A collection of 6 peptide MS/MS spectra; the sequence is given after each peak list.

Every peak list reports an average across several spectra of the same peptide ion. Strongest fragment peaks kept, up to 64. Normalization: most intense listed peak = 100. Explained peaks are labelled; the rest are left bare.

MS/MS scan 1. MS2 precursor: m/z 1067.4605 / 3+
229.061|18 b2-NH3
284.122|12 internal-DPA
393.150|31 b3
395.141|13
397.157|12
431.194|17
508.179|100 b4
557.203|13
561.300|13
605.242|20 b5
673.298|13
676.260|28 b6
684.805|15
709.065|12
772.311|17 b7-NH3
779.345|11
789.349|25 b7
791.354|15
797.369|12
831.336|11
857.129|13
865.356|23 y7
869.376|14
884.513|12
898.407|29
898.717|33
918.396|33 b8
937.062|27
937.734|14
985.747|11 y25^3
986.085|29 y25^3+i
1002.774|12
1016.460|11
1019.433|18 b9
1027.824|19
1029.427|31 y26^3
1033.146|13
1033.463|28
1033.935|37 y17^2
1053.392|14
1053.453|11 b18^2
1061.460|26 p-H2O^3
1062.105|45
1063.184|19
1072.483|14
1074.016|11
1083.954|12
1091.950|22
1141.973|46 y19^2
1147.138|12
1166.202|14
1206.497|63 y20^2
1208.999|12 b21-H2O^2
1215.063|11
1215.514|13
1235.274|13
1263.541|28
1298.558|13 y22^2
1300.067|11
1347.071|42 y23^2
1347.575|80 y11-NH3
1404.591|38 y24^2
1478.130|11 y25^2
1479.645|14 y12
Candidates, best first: {"NMFDPALETDPDFDLDIRDDVQDEC(+57.02)SK": 0.90}

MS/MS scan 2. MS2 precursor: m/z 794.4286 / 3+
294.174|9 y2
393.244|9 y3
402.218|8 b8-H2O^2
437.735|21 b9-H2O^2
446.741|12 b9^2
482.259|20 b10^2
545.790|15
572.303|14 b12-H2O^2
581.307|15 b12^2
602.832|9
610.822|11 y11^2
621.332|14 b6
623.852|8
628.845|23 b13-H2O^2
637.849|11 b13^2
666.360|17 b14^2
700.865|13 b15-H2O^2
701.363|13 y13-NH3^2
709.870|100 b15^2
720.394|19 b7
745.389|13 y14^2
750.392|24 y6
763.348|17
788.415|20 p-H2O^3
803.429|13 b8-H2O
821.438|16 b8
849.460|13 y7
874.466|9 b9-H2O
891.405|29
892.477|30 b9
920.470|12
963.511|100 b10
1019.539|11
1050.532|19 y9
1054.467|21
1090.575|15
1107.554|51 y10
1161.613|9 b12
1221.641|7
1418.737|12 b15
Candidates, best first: {"LHLGEAVTAAPTIGSNVEEVVFK": 0.99}

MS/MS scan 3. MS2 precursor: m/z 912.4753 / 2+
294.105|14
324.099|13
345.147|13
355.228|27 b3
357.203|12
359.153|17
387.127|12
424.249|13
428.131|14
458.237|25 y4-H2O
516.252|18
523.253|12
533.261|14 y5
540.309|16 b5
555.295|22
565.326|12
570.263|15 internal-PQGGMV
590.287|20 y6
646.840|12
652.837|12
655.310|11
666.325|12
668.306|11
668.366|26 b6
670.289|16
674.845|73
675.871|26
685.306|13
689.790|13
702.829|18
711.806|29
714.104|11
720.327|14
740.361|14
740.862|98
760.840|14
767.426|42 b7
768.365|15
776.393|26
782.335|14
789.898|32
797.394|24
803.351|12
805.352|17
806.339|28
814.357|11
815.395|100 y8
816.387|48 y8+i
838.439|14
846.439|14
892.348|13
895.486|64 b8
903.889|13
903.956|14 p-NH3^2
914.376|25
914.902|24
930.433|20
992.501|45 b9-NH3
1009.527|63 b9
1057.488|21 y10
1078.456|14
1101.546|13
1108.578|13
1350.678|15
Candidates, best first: {"LLQGQQVQNPQGGMVLN": 0.99}

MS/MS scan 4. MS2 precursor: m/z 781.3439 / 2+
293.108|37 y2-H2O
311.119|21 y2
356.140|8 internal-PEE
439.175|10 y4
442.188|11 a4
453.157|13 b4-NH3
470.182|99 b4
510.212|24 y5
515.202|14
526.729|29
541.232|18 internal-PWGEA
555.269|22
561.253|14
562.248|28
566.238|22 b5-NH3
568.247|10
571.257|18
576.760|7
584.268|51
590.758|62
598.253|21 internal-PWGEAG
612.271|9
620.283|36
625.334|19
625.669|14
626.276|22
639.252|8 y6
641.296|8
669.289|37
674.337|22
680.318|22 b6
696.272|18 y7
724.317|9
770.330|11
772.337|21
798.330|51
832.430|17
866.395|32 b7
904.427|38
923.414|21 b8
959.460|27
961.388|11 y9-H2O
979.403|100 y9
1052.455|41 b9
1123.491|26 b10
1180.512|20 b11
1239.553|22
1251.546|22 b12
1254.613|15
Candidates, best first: {"NPEEIPWGEAGAEY": 0.99}

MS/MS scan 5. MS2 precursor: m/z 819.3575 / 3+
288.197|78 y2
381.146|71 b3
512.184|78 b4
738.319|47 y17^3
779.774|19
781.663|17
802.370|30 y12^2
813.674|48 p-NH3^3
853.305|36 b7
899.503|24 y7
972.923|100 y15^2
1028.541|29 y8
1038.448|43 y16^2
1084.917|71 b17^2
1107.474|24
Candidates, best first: {"NEHMPEDMFC(+57.02)HEFHLVDLR": 0.90}

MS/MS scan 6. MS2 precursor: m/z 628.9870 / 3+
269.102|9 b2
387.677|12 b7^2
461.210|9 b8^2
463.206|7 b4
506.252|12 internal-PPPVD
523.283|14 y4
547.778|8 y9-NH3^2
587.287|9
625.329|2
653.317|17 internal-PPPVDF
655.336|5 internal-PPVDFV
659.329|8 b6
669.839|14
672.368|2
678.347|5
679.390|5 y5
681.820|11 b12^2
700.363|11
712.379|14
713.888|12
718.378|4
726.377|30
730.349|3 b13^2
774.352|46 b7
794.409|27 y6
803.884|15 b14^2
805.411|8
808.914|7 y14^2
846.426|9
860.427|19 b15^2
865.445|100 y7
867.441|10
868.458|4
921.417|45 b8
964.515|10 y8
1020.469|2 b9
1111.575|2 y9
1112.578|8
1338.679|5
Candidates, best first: {"MHPPPVDFVADRPFLF": 0.99}

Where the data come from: Organism: Zea mays. Fragmentation type: CID.